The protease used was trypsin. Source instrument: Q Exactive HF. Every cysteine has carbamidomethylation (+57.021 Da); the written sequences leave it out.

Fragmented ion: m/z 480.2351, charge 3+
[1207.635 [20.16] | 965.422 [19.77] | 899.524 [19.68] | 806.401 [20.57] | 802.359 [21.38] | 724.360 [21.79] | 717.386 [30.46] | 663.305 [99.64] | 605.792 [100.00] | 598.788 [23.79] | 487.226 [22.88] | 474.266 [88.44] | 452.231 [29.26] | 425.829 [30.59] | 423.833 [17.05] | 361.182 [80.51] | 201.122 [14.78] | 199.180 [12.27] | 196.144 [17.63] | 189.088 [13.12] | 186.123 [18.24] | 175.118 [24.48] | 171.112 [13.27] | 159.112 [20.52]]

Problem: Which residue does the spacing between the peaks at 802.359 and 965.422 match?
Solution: Observed 163.063, residue mass 163.063, matched to tyrosine (Y).

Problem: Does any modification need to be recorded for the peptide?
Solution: None.

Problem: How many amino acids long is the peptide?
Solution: It has 12 residues.

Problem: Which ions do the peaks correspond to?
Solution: y3 +GRE = 361.182, y4 +L = 474.266, y6 +SY = 724.360, y10++ = 605.792, y11++ +D = 663.305, b7 = 802.359, b8 +Y = 965.422, a2 = 201.122, int LG = 171.112, int DTRN = 487.226

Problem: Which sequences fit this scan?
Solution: IDTRNDSYLGRE
Estimated confidence: firm, 99%